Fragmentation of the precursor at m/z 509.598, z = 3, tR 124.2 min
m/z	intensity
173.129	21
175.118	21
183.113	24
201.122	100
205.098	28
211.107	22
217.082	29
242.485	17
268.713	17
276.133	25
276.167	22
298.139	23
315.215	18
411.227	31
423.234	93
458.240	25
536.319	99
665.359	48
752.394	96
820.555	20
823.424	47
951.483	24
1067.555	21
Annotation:
y1 +R	175.12
y2 +T	276.17
y3 +F	423.23
y4 +L	536.32
y5 +E	665.36
y6 +S	752.39
y7 +A	823.42
y9 +GA	951.48
b2-H2O	211.11
b3-H2O	298.14
b4-H2O	411.23
a2	201.12
internal-FG	205.10
internal-SE	217.08
internal-FGA	276.13
Candidate peptides:
1. EVSIFGAASELFTR (0.99)
PTMs: none; Elemental formula: C69H107N17O22; Backbone bonds with an ion: 8 of 13; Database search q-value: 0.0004; Observed mass: 1525.772 Da; Stretches of unproven order: E1-F5, G6-A7

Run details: The sample was taken from Cricetulus griseus. Recorded for this sample: strain: CHO-K1 (monoclonal antibody producing); material: cells; medium: SFM-II; treatment: 37 °C (no shift). The sample was digested using trypsin. These are HCD spectra acquired on Orbitrap Eclipse.